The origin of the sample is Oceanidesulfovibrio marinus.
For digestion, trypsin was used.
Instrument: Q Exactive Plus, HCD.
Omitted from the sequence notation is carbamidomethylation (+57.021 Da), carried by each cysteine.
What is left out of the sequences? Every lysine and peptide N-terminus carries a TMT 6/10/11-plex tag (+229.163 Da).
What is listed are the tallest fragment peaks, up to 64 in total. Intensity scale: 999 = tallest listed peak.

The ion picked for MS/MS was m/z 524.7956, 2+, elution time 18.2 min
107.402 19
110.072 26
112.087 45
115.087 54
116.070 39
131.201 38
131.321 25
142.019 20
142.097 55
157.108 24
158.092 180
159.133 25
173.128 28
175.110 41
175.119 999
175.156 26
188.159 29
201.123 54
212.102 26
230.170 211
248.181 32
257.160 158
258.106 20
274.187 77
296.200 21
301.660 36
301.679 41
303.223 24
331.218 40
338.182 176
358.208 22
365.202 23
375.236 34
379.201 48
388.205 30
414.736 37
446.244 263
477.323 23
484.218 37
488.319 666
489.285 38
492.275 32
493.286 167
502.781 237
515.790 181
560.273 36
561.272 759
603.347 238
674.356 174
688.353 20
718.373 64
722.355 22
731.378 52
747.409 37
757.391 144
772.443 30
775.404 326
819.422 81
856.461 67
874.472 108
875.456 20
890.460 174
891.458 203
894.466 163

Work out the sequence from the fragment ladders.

The neutral mass of the precursor (m/z 524.7956, 2+) is 1047.577 Da.

y ions: C-terminus first, starting mass water plus a proton (19.018):
y1 175.119: +156.101 = R
y2 274.187: +99.068 = V
y3 375.236: +101.049 = T
y4 488.319: +113.083 = L/I
y5 603.347: +115.028 = D
y6 718.373: +115.026 = D
Delta (MH+ - last y): 330.21 = T with the terminal +229.16

The b series is read from the N-terminus and starts from a proton (1.007):
b1 331.218: +330.211 = T with the terminal +229.16
b2 446.244: +115.026 = D
b3 561.272: +115.028 = D
b4 674.356: +113.084 = L/I
b5 775.404: +101.048 = T
b6 874.472: +99.068 = V
From the final b ion to the full peptide (MH+, water subtracted): 156.10 = R

Peptide: TDDLTVR | calculated mass: 1047.576 Da. The ladders do not distinguish L from I.

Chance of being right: 99%
Peak annotations: 112.09 immonium R-17, 157.11 y1-18, 158.09 y1-17, 173.13 internal-TV-28, 175.12 y1, 201.12 internal-TV, 230.17 whole tag, 257.16 y2-17, 274.19 y2, 303.22 a1, 331.22 b1, 358.21 y3-17, 375.24 y3, 446.24 b2, 488.32 y4, 515.79 parent-18(2+), 561.27 b3, 603.35 y5, 674.36 b4, 718.37 y6, 747.41 a5, 757.39 b5-18, 775.40 b5, 856.46 b6-18, 874.47 b6